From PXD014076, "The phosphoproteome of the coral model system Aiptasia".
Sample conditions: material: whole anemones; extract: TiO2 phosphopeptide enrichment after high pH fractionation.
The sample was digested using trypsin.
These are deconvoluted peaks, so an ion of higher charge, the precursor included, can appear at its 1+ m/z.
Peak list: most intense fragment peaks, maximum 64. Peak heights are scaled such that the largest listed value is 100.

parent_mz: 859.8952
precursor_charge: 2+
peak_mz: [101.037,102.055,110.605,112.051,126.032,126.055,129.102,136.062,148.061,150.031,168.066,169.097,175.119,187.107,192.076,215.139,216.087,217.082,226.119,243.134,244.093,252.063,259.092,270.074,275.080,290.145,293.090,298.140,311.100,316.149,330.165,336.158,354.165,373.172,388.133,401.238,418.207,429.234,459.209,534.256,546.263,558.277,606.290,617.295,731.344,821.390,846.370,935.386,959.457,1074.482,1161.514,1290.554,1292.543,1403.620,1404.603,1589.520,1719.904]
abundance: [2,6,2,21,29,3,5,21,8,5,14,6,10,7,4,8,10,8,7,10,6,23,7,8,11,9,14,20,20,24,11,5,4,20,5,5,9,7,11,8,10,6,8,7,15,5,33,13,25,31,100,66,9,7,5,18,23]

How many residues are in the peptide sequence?
15 amino acid residues.

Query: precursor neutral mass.
1717.776 Da, the result of (m/z minus 1.00728) times 2.

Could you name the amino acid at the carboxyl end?
Arginine (R).

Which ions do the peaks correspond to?
175.12 -> y1 +R | 290.15 -> y2 +D | 418.21 -> y3 +Q | 546.26 -> y4 +Q | 617.30 -> y5 +A | 731.34 -> y6 +N | 846.37 -> y7 +D | 959.46 -> y8 +L | 1074.48 -> y9 +D | 1161.51 -> y10 +S | 1290.55 -> y11 +E | 187.11 -> b2 +VS | 316.15 -> b3 +E | 429.23 -> b4 +L | 558.28 -> b5 +E | 169.10 -> b2-H2O | 298.14 -> b3-H2O | 401.24 -> a4 | 215.14 -> internal-EL-CO | 217.08 -> internal-SE | 243.13 -> internal-EL | 244.09 -> internal-QD | 330.17 -> internal-SEL | 459.21 -> internal-SELE | 102.06 -> immonium E

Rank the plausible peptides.
VSELESDLDNAQQDR (secure)

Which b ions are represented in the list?
b2, b3, b4 and b5.

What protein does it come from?
Uncharacterized protein (A0A913WWE5), residues 919 to 933.